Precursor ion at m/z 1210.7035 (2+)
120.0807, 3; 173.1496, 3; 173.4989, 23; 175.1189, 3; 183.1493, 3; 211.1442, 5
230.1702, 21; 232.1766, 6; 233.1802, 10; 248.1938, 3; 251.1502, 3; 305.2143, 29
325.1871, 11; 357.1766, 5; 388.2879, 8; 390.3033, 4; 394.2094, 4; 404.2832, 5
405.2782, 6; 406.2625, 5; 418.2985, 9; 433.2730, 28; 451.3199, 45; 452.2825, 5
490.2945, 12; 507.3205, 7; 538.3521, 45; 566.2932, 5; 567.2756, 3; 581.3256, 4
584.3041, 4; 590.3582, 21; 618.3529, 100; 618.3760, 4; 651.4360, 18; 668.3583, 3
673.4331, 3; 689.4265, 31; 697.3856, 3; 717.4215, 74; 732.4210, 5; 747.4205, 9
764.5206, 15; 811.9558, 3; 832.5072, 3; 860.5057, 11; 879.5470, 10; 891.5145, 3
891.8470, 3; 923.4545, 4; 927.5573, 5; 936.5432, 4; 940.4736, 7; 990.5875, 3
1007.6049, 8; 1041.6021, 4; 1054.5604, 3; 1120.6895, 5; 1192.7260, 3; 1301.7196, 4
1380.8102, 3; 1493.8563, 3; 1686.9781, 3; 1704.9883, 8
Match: [TMTpro]-QGQVPLNSTALQDLISK[TMTpro], confident, 99%
Mods: a TMTpro tag on the N-terminus and a TMTpro tag on K17
Elemental formula: C94[13C]14H184N24[15N]4O33
Calculated monoisotopic mass: 2419.3932 Da
Share of listed intensity explained: 69%
Order taken from the database: P5-L6, S8-A10
Matched peaks:
120.0807, 3 ?; 173.1496, 3 ?; 173.4989, 23 ?; 175.1189, 3 ?; 183.1493, 3 internal PL-CO; 211.1442, 5 internal PL
230.1702, 21 ?; 232.1766, 6 ?; 233.1802, 10 ?; 248.1938, 3 ?; 251.1502, 3 ?; 305.2143, 29 cleaved tag
325.1871, 11 internal QVP; 357.1766, 5 internal LQD; 388.2879, 8 ?; 390.3033, 4 ?; 394.2094, 4 ?; 404.2832, 5 ?
405.2782, 6 a1; 406.2625, 5 ?; 418.2985, 9 ?; 433.2730, 28 b1; 451.3199, 45 y1; 452.2825, 5 ?
490.2945, 12 b2; 507.3205, 7 ?; 538.3521, 45 y2; 566.2932, 5 ?; 567.2756, 3 ?; 581.3256, 4 ?
584.3041, 4 internal PLNSTA; 590.3582, 21 a3; 618.3529, 100 b3; 618.3760, 4 ?; 651.4360, 18 y3; 668.3583, 3 ?
673.4331, 3 ?; 689.4265, 31 a4; 697.3856, 3 ?; 717.4215, 74 b4; 732.4210, 5 ?; 747.4205, 9 ?
764.5206, 15 y4; 811.9558, 3 ?; 832.5072, 3 ?; 860.5057, 11 ?; 879.5470, 10 y5; 891.5145, 3 ?
891.8470, 3 ?; 923.4545, 4 ?; 927.5573, 5 b6; 936.5432, 4 ?; 940.4736, 7 ?; 990.5875, 3 y6-NH3
1007.6049, 8 y6; 1041.6021, 4 b7; 1054.5604, 3 ?; 1120.6895, 5 y7; 1192.7260, 3 ?; 1301.7196, 4 ?
1380.8102, 3 ?; 1493.8563, 3 y11; 1686.9781, 3 ?; 1704.9883, 8 ?

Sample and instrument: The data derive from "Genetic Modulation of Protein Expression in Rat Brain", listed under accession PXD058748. The sample material stems from Rattus norvegicus. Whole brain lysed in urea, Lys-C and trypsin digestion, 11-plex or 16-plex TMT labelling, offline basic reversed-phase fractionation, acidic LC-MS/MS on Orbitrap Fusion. Sample details: material: whole brain. The proteins had been digested by trypsin. The fragmentation method was HCD, and the measurements were made on Orbitrap Fusion.